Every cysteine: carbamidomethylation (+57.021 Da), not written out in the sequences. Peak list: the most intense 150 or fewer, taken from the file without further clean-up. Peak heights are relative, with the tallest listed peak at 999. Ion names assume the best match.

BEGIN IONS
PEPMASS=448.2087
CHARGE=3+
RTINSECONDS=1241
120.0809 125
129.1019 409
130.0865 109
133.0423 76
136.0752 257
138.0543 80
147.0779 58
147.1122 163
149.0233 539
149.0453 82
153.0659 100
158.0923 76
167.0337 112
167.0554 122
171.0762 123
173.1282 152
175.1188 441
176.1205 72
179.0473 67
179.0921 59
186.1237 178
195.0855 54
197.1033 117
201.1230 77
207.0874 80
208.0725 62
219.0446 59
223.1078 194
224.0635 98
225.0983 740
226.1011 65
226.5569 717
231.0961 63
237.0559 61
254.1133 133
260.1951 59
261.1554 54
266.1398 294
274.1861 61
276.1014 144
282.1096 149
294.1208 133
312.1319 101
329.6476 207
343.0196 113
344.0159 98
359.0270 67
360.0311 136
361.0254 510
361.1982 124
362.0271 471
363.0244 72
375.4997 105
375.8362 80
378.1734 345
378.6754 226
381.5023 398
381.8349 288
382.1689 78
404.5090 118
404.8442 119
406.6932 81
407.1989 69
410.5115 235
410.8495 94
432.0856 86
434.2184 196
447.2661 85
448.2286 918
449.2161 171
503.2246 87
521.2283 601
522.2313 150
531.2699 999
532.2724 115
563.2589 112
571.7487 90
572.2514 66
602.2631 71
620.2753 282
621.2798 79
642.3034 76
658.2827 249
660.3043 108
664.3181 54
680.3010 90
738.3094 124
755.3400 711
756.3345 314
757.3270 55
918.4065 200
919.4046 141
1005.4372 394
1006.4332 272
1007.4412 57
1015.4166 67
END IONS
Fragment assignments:
mz,ion
133.0423,immonium C(cam)
136.0752,immonium Y
158.0923,y(1)-17
173.1282,a(2)
175.1188,y(1)
176.1205,y(1) 13C
201.1230,b(2)
294.1208,int SHS-18
312.1319,int SHS
329.6476,y(4)^2+
361.1982,y(2)
378.1734,y(5)^2+
378.6754,y(5)^2+ 13C
381.5023,y(8)^3+
381.8349,y(8)^3+ 13C
382.1689,y(8)^3+ 13C2
410.5115,y(9)^3+
410.8495,y(9)^3+ 13C
503.2246,y(7)^2+
521.2283,y(3)
522.2313,y(3) 13C
571.7487,y(8)^2+
572.2514,y(8)^2+ 13C
658.2827,y(4)
738.3094,y(5)-17
755.3400,y(5)
918.4065,y(6)
919.4046,y(6) 13C
1005.4372,y(7)
1006.4332,y(7) 13C
1007.4412,y(7) 13C2
Top candidate: ISHSYPHCWR
Probability: 99%
PTMs: only the fixed ones | Molecular formula: C60H83N19O15S | Mass error: +0.4 ppm | Share of listed intensity explained: 36% | From protein: Isoleucine--tRNA ligase (ileS, A0ABX5QSI5) | Residues: 383-392 | Protein's organism: Fervidobacterium changbaicum

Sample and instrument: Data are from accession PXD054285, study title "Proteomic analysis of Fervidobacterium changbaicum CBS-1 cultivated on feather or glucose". Taxonomy: Fervidobacterium changbaicum. The sample: strain: CBS-1; genome: CP026721. Enzymatic digestion was performed using trypsin. The mass spectrometer used for acquisition was Orbitrap Exploris 480.